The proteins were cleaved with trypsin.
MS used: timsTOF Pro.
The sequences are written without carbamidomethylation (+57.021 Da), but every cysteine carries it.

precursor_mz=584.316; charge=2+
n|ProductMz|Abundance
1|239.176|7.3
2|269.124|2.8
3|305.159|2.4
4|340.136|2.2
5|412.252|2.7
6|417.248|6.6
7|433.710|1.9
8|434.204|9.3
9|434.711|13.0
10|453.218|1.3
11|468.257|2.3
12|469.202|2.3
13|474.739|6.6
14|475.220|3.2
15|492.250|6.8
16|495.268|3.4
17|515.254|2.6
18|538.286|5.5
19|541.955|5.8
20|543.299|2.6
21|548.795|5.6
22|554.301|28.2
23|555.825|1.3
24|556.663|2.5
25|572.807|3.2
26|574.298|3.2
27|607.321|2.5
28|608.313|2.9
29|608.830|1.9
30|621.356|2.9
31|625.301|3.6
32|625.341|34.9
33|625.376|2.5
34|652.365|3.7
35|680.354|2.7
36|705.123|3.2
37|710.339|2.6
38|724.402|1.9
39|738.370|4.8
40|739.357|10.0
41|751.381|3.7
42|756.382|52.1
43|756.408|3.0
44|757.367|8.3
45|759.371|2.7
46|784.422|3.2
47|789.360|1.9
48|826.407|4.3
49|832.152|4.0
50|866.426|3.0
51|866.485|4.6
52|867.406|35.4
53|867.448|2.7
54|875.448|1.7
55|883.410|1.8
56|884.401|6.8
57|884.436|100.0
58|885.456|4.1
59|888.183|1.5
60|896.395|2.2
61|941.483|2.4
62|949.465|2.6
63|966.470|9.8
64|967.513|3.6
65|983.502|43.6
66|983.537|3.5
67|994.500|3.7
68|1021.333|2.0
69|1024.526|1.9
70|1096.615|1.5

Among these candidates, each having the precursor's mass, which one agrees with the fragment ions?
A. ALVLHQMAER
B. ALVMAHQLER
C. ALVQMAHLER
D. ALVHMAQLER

The answer is ALVQMAHLER, option C.

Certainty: almost certain, 99%
Fragment assignments:
y3	417.248
y4	554.301
y5	625.341
y6	756.382
y7	884.436
y8	983.502
y8²⁺	492.250
y9²⁺	548.795
b4	412.252
b5	543.299
b7	751.381
y5-H2O	607.321
y5-NH3	608.313
y6-H2O	738.370
y6-NH3	739.357
y7-H2O	866.426
y7-NH3	867.406
y7-H2O²⁺	433.710
y7-NH3²⁺	434.204
y8-NH3	966.470